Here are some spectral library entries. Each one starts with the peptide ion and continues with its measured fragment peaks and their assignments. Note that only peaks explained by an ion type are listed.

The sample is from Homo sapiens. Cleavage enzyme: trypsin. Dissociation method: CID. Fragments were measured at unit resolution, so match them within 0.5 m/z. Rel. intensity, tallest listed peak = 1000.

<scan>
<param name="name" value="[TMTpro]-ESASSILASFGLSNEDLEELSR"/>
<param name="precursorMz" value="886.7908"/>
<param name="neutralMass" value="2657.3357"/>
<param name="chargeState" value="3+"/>
<masses>375.3 431.5 496.9 504.4 505.3 532.5 633.4 669.0 678.1 734.7 778.1 861.6 862.5 899.7 990.6 992.7 993.7 1013.9 1063.8 1064.7 1069.4 1078.4 1104.7 1105.7 1132.7 1143.0 1150.7 1191.6 1192.6 1199.5 1297.8 1298.9 1361.8 1362.7 1467.9 1469.0</masses>
<heights>151 104 124 310 97 369 221 109 1000 515 279 468 223 230 84 238 101 135 508 208 160 213 391 265 80 201 128 307 213 258 141 92 258 111 73 74</heights>
<ann>"y(3)" "y(7) 2+" "b(7) 2+" "y(4)" "y(4) isotope" "b(8) 2+" "y(5)" "b(11)-H2O 2+" "b(11) 2+" "b(12) 2+" "b(13) 2+" "y(7)" "y(7) isotope" "b(15) 2+" "y(8)" "b(7)" "b(7) isotope" "b(17) 2+" "b(8)" "b(8) isotope" "b(18)-H2O 2+ or y(20) 2+" "b(18) 2+" "y(9)" "y(9) isotope" "b(9)-H2O" "b(19) 2+" "b(9)" "y(10)" "y(10) isotope" "b(20) 2+" "b(10)" "b(10) isotope" "y(12)" "y(12) isotope" "b(12)" "b(12) isotope"</ann>
</scan>
Confidence in the match: 0.99